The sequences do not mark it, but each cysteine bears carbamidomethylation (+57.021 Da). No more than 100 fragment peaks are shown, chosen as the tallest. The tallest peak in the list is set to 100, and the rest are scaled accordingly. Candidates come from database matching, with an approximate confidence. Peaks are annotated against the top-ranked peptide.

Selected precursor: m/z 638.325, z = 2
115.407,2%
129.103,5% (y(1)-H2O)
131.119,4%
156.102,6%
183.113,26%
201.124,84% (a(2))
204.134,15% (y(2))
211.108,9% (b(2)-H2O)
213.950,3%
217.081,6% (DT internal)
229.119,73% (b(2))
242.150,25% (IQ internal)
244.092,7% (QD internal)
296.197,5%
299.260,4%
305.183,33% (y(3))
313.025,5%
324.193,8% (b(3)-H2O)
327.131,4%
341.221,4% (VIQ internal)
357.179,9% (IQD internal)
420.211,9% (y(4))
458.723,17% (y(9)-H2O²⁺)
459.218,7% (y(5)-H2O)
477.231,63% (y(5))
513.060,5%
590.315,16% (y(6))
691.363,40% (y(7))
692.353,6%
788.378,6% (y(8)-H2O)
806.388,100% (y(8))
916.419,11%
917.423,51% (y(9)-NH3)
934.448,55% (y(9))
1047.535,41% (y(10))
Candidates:
- EVIQDTIGDTGK, probability 0.99
Molecular formula: C53H90N14O22
Theoretical neutral mass: 1274.6354 Da
Cleavages seen: 9 of 11
Species: Homo sapiens

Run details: The sample material stems from Homo sapiens. Fragmentation: HCD.